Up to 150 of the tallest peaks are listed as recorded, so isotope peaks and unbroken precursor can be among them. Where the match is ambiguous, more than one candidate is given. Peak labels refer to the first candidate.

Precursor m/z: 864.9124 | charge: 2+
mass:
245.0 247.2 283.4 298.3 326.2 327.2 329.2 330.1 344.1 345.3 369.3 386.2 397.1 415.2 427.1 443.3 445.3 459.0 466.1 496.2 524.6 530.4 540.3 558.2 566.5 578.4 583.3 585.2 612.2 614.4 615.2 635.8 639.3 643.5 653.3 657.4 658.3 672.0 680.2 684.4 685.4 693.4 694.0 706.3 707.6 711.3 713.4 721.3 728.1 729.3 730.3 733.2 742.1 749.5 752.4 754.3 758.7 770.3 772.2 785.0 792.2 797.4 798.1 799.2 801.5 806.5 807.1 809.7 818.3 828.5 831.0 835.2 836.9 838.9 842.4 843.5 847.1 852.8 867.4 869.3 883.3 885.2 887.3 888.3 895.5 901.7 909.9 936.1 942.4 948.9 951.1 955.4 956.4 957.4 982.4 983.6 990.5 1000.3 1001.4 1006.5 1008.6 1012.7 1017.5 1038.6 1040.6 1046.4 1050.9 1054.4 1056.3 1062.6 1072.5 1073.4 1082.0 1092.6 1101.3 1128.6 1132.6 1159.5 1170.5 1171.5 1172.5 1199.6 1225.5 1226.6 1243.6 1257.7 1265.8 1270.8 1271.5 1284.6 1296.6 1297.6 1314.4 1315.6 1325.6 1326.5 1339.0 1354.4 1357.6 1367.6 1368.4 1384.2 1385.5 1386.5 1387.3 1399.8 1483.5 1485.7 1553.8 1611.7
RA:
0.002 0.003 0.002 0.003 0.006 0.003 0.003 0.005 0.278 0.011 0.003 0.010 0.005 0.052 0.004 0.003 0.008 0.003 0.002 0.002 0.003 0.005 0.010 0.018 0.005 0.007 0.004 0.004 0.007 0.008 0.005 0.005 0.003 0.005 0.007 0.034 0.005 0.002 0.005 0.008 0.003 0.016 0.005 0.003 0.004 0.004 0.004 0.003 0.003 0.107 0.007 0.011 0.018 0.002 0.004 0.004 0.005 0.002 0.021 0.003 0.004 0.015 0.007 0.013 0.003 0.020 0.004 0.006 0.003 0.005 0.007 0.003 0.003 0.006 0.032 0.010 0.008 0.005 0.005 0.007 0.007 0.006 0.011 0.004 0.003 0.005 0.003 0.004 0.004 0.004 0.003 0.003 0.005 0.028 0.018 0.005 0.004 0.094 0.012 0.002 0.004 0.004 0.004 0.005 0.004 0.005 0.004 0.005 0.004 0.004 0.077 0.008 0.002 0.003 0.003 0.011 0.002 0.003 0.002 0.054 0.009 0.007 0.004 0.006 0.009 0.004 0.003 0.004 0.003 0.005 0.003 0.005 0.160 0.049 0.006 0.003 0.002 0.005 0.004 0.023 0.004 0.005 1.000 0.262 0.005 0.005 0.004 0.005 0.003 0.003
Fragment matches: 344.1 [y3 +PEV]; 415.2 [y4 +A]; 729.3 [y7 +KDA]; 842.4 [y8 +I]; 957.4 [y9 +D]; 1072.5 [y10 +D]; 1171.5 [y11 +V]; 657.4 [b6]; 772.2 [b7 +D]; 1000.3 [b9 +DI]; 1314.4 [b12 +KDA]; 1385.5 [b13 +A]; 1367.6 [b13-H2O]; 658.3 [b6 iso1]; 730.3 [y7 iso1]; 843.5 [y8 iso1]; 1001.4 [b9 iso1]; 1073.4 [y10 iso1]; 1172.5 [y11 iso1]; 1315.6 [b12 iso1]; 1368.4 [b13-H2O iso1]; 1386.5 [b13 iso1]
Possible identities: {"DVDDLVDDIKDAAPEV": "firm"}
Theoretical neutral mass: 1727.8101 Da
Precursor error: +0.1 ppm

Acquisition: Peptides were generated by digestion with trypsin. Acquisition: CID on LTQ Orbitrap Velos. Low-resolution MS/MS; allow 0.5 m/z on fragment masses.